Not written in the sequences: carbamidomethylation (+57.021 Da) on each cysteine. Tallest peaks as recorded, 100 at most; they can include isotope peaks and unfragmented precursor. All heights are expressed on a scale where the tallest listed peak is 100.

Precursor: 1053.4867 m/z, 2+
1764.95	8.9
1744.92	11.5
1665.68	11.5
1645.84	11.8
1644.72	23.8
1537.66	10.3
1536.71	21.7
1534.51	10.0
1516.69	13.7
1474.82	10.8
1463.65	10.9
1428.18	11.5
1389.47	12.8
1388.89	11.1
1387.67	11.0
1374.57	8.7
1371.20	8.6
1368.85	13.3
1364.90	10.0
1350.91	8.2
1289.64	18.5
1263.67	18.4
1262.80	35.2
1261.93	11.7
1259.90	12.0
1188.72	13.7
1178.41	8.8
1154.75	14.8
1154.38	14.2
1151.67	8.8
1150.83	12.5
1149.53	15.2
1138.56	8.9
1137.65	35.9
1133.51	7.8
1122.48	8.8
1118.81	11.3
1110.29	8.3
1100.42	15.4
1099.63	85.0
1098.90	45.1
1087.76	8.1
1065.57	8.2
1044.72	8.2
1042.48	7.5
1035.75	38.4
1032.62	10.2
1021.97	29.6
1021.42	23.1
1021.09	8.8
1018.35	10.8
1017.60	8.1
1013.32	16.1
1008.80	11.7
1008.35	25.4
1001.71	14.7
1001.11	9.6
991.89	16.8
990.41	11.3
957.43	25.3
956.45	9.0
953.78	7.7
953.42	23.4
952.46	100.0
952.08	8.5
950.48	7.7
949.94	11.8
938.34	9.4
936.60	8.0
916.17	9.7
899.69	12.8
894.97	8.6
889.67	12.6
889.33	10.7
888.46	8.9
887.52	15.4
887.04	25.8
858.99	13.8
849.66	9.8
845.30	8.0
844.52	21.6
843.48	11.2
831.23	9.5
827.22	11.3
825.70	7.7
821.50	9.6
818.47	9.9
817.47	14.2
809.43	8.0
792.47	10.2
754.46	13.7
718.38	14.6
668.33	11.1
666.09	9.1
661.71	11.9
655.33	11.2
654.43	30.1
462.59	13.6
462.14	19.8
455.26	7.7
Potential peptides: {"TLQVQNCYFPM(ox)FVSEAR": "90%"}
PTMs: oxidation on M11
Precursor error: -5.8 ppm
Backbone bonds with an ion: 5 of 16
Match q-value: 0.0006
Order not shown by the fragments: T1-Q5, N6-C7, P10-V13, S14-R17
Annotated peaks: 462.14 y4+ | 844.52 b7+ | 952.46 y8+ | 953.42 y8+ iso1 | 990.41 b8-NH3+ | 1044.72 parent-H2O++ | 1099.63 y9+ | 1137.65 b9-NH3+ | 1138.56 b9-NH3+ iso1 | 1154.75 b9+ | 1262.80 y10+ | 1263.67 y10+ iso1 | 1536.71 y12+ | 1537.66 y12+ iso1 | 1644.72 b13+ | 1645.84 b13+ iso1

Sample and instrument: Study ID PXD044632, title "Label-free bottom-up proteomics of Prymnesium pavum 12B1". Material from Prymnesium parvum was analysed. Sample conditions: strain: 12B1; material: lyophilized cell pellet; extract: tryptic peptides (urea/SDS lysate). Proteins were subjected to digestion with trypsin. Run on Orbitrap Fusion, fragmented with CID. Low-resolution MS/MS; allow 0.5 m/z on fragment masses.